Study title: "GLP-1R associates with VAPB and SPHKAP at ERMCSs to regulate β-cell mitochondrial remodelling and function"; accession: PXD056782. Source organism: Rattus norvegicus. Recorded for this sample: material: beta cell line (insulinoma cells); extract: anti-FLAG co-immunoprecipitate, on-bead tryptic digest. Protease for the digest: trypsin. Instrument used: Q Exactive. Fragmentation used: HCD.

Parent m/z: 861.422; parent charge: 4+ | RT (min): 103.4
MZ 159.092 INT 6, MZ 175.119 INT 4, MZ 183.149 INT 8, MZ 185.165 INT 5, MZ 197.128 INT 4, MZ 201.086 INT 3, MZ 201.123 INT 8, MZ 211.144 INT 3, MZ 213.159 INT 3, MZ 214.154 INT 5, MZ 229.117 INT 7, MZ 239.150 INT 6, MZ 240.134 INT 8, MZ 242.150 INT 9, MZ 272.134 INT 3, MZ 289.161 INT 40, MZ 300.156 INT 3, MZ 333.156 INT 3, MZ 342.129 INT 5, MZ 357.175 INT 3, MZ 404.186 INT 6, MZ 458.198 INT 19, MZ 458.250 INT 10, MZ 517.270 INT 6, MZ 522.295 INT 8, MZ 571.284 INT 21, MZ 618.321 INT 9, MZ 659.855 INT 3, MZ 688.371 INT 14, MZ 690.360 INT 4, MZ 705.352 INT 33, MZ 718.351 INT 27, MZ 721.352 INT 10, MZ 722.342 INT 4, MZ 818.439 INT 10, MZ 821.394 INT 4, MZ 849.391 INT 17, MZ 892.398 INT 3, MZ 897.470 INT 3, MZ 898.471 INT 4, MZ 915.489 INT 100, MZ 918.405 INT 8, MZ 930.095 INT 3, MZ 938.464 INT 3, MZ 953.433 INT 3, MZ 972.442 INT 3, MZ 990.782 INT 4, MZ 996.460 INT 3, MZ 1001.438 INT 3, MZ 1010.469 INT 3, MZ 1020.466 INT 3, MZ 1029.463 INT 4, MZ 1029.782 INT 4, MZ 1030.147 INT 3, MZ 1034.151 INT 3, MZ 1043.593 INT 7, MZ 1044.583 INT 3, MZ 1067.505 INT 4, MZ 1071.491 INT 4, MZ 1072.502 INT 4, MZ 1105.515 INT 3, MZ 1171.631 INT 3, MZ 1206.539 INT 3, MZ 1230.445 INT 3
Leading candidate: RGEDLFMCMDIQLVEALCGFQKPISTLDNR
Probability correct: 0.99
Modified residues: none
Monoisotopic mass: 3441.6553 Da
Explained intensity: 78%
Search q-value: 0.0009
Protein's organism: Rattus norvegicus
Measured neutral mass: 3441.659 Da
Order not shown by the fragments: R1-D4, C8-C18
Ion assignments: 175.12 (y1+) | 289.16 (y2+) | 404.19 (y3+) | 517.27 (y4+) | 618.32 (y5+) | 705.35 (y6+) | 818.44 (y7+) | 915.49 (y8+) | 458.25 (y8++) | 1043.59 (y9+) | 522.30 (y9++) | 1171.63 (y10+) | 659.86 (y11++) | 688.37 (y12++) | 458.20 (b4+) | 571.28 (b5+) | 718.35 (b6+) | 849.39 (b7+) | 272.13 (y2-NH3+) | 897.47 (y8-H2O+) | 898.47 (y8-NH3+) | 690.36 (a6+) | 821.39 (a7+) | 183.15 (int PI-CO) | 185.17 (int LV-CO) | 201.09 (int EA) | 201.12 (int IS) | 211.14 (int PI) | 213.16 (int LV) | 214.15 (int IQ-CO) | 229.12 (int DL) | 242.15 (int IQ) | 300.16 (int VEA) | 333.16 (int GFQ) | 357.18 (int DIQ)